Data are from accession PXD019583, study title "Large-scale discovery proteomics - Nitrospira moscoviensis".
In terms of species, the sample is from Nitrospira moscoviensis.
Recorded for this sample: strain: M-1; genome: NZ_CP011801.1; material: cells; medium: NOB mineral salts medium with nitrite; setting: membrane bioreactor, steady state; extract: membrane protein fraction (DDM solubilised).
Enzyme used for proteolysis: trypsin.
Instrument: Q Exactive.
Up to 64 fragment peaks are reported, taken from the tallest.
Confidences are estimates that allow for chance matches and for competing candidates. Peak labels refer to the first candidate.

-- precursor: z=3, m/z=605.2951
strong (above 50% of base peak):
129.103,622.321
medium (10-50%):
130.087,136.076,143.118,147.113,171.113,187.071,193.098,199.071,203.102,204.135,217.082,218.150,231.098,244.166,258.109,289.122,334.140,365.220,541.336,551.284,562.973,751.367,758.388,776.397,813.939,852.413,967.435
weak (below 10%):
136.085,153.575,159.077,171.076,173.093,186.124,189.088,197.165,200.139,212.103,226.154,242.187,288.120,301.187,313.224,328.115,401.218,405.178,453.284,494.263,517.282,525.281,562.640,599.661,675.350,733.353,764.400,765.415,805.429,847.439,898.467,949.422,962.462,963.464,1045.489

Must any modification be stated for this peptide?
Yes. Mods: oxidation on M5.

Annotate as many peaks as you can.
y_1 at 147.113; y_2 at 218.150; y_3 at 365.220; y_4 at 494.263; y_5 at 551.284; y_6 at 622.321; y_7 at 751.367; y_8 at 852.413; y_9 at 967.435; b_2 at 242.187; b_3 at 313.224; b_5 at 517.282; b_7 at 675.350; b_8 at 776.397; b_9 at 847.439; b_10 at 962.462; y_1-H2O at 129.103; y_1-NH3 at 130.087; y_2-H2O at 200.139; y_7-H2O at 733.353; y_9-H2O at 949.422; b_5-CH4SO at 453.284; b_8-H2O at 758.388; b_10-CH4SO at 898.467; TG internal at 159.077; TA internal at 173.093; AD internal at 187.071; DT-CO internal at 189.088; DT-H2O internal at 199.071; TE-CO internal at 203.102; DT internal at 217.082; TE internal at 231.098; EAG internal at 258.109; TAD internal at 288.120; GEF internal at 334.140; AGEF internal at 405.178; b_10 isotope at 963.464

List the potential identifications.
KLAGM(+15.99)TGTADTEAGEFAK
Confidence: almost certain

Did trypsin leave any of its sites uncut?
Uncut after K1; total 1.

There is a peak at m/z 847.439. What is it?
m/z 847.439 is b_9: the first 9 residues (KLAGMTGTA), charge 1+.